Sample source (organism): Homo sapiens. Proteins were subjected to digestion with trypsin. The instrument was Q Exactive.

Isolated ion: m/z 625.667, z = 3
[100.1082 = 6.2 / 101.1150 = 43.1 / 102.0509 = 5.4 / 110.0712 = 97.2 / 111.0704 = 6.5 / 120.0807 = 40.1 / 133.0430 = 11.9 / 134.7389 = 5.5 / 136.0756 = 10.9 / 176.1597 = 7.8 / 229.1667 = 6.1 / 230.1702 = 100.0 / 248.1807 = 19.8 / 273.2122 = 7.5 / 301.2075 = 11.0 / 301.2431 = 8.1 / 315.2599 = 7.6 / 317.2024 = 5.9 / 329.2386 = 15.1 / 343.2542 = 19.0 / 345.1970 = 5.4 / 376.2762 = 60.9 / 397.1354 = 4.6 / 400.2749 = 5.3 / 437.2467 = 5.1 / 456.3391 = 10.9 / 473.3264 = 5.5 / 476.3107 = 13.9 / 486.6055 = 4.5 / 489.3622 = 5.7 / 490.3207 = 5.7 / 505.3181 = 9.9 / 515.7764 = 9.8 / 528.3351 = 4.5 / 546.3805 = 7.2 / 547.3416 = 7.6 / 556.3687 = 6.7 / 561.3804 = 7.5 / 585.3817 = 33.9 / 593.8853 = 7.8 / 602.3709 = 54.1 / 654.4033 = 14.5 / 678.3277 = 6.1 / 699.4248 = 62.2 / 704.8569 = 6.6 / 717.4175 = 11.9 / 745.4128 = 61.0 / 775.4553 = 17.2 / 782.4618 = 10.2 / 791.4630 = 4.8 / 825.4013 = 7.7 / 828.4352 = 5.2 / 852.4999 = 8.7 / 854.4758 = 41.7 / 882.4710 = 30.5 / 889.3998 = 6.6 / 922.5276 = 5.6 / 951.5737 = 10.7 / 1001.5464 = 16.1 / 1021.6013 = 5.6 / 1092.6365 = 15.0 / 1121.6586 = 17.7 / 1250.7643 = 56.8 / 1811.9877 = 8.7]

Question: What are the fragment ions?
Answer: H immonium = 110.0712, F immonium = 120.0807, C(cam) immonium = 133.0430, tag ion = 230.1702, a1 = 315.2599, b1 = 343.2542, y1 = 376.2762, b2 = 456.3391, y2 = 505.3181, b3 = 585.3817, y3 = 602.3709, y4 = 699.4248, a4 = 717.4175, b4 = 745.4128, y5-CH4SO = 782.4618, a5 = 854.4758, b5 = 882.4710

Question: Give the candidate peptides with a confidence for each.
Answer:
1. (tmt)-LLEC(cam)HFM(ox)PPEK(tmt) - 99%

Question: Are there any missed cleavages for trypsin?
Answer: None.